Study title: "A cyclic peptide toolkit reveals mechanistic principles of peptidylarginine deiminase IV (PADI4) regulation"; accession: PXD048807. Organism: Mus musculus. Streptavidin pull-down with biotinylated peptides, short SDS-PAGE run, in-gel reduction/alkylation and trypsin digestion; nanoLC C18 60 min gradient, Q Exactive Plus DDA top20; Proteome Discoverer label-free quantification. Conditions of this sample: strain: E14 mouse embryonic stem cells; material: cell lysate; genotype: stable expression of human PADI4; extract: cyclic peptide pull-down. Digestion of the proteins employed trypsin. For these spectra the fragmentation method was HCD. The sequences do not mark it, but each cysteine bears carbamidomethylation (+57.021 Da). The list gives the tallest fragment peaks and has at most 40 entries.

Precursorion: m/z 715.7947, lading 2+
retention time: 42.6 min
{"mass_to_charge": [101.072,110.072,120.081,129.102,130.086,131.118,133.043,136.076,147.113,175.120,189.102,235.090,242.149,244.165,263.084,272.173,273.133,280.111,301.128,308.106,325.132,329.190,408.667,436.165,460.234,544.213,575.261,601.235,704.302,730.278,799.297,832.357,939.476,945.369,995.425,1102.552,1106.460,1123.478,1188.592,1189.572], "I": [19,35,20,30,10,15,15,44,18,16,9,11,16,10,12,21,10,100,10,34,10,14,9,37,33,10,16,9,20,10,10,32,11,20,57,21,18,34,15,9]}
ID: CFQYQEDMGPR
P(correct): 99%
Modifications: only the fixed ones
Molecular formula: C60H87N17O20S2
Intensity explained: 62%
Bond coverage: 9 of 10
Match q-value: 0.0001
Taxon: Mus musculus
Measured neutral mass: 1429.575 Da
Order not fixed by the main ion series: C1-F2
Fragment assignments: 101.072 (imm. Q); 120.081 (imm. F); 133.043 (a1); 136.076 (imm. Y); 175.120 (y1); 272.173 (y2); 280.111 (a2); 308.106 (b2); 329.190 (y3); 436.165 (b3); 460.234 (y4); 575.261 (y5); 704.302 (y6); 832.357 (y7); 995.425 (y8); 1106.460 (y9-NH3); 1123.478 (y9)